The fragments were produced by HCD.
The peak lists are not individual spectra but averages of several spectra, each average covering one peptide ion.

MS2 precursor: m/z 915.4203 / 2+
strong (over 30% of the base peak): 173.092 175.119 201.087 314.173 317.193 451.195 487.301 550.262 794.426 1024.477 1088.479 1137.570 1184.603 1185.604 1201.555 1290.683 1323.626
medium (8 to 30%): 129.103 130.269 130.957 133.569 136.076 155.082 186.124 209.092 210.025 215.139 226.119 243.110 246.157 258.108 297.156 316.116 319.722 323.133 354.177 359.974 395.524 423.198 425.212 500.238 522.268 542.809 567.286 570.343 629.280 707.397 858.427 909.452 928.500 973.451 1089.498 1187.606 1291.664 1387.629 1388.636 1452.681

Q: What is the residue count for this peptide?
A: Its length is 17 residues.

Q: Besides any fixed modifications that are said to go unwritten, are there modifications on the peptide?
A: Yes. To be listed: oxidation on M12.

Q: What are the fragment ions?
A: 173.09 a2; 175.12 y1; 201.09 b2; 246.16 y2; 314.17 b3; 316.12 internal-EGE; 317.19 y3; 487.30 y5; 500.24 b5; 570.34 y6-CH4SO; 629.28 b6; 707.40 y7-CH4SO; 794.43 y8-CH4SO; 858.43 y8; 909.45 y9-CH4SO; 973.45 y9; 1024.48 y10-CH4SO; 1088.48 y10; 1089.50 y10 M+1; 1137.57 y11-CH4SO; 1201.56 y11; 1323.63 y13-CH4SO; 1387.63 y13; 1388.64 y13 M+1; 1452.68 y14-CH4SO

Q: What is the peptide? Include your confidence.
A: AEIEGEIDDSHM(+15.99)GLAAR (very strong)

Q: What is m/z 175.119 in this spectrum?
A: m/z 175.119 represents y1, namely the last residue (R), charge 1+.

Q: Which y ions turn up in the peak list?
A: y1, y2, y3, y5, y8, y9, y10, y11 and y13.

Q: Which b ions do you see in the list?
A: b2, b3, b5 and b6.